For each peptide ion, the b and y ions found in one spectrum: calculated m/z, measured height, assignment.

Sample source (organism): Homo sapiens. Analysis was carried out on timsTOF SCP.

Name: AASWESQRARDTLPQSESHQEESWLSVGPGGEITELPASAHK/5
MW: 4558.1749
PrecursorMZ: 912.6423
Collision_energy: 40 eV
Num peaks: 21
442.241 32 y4
477.256 80 y9^2+
533.798 100 y10^2+
598.320 32 y11^2+
610.331 60 y6
629.800 37 b11^2+
703.867 63 y14^2+
723.415 51 y7
732.378 90 y15^2+
781.912 45 y16^2+
825.428 67 y17^2+
849.421 59 b15^2+
852.457 48 y8
953.505 86 y9
987.464 40 b9
1066.589 54 y10
1069.504 55 b19^2+
1195.632 26 y11
1252.653 17 y12
1280.127 6 y24^2+
1463.749 46 y15

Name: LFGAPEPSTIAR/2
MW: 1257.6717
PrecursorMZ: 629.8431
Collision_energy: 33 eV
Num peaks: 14
246.156 24 y2
261.160 25 b2
318.181 86 b3
359.240 15 y3
389.218 18 b4
486.271 21 b5
547.320 13 y5
615.314 24 b6
644.373 96 y6
773.415 24 y7
870.468 100 y8
941.505 19 y9
998.527 25 y10
1145.595 10 y11

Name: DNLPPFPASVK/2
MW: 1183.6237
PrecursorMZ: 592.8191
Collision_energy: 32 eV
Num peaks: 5
230.077 100 b2
343.161 64 b3
501.303 100 y5
745.424 77 y7
842.477 47 y8

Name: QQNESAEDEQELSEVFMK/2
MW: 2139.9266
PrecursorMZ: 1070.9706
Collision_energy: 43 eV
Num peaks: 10
371.167 88 b3
425.222 90 y3
500.210 61 b4
524.290 62 y4
653.333 100 y5
658.279 54 b6
740.365 91 y6
853.449 40 y7
982.491 61 y8
1159.450 39 b10

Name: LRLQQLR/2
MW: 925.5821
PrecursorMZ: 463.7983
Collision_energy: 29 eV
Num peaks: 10
270.192 25 b2
288.203 42 y2
383.277 42 b3
416.262 45 y3
511.335 100 b4
544.320 56 y4
639.394 31 b5
657.404 77 y5
752.478 24 b6
813.505 29 y6

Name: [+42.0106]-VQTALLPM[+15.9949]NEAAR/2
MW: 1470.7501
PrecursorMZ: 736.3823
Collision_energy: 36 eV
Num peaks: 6
371.193 70 b3
442.230 57 b4
555.314 88 b5
668.398 37 b6
804.367 57 y7
917.451 100 y8

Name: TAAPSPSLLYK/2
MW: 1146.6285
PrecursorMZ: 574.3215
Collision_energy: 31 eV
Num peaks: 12
244.129 63 b3
310.176 48 y2
423.260 28 y3
428.214 23 b5
536.344 35 y4
623.376 45 y5
720.429 85 y6
807.461 36 y7
838.467 31 b9
904.514 100 y8
975.551 84 y9
1046.588 38 y10

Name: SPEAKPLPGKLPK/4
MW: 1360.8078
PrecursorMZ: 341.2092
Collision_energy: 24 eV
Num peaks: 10
244.166 66 y2
314.135 45 b3
320.213 36 y6^2+
357.250 47 y3
385.172 77 b4
485.345 74 y4
513.267 72 b5
542.366 52 y5
639.419 100 y6
849.556 61 y8